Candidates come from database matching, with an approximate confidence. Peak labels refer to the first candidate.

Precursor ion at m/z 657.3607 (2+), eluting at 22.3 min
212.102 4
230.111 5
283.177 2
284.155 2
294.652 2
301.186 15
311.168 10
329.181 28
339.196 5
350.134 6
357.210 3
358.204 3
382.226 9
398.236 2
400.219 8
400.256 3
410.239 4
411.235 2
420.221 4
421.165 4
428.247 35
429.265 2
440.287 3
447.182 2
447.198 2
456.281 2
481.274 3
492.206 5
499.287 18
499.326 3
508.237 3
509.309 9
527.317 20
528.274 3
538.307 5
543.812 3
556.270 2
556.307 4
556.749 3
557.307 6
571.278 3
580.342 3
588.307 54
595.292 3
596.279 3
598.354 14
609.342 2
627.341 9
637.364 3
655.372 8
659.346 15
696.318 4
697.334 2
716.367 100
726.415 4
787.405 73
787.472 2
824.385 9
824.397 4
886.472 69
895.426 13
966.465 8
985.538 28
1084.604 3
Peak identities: {"b3-H2O": 212.102, "b3": 230.111, "a4": 301.186, "b4-H2O": 311.168, "b4": 329.181, "internal SAVV": 357.210, "a5": 400.256, "b5-H2O": 410.239, "y4": 420.221, "b5": 428.247, "a6": 499.326, "b6-H2O": 509.309, "b6": 527.317, "y6-NH3": 571.278, "b7-H2O": 580.342, "y6": 588.307, "b7": 598.354, "b8-H2O": 637.364, "b8": 655.372, "y7": 659.346, "y8": 716.367, "b9": 726.415, "y9": 787.405, "y10": 886.472, "y11": 985.538, "y12": 1084.604}
Putative peptide: ASAVVVAGAPAASSR
Probability: 0.99
Modified residues: none
Formula: C55H96N18O19
Calculated monoisotopic mass: 1312.7099 Da
Matched intensity: 75%
Backbone bonds with an ion: 8 of 14
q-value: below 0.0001
Source protein: Universal stress protein family (CCNA_01519, A0A0H3C898)
Location: 177-191
Organism: Caulobacter vibrioides
Order taken from the database: A1-A3, P10-A11, A12-R15

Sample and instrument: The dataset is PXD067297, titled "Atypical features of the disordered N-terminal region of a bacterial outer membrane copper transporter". Taxonomy: Caulobacter vibrioides NA1000. Conditions of this sample: strain: NA1000; medium: PYE. For digestion, trypsin was used. What were the spectra measured on? timsTOF Pro.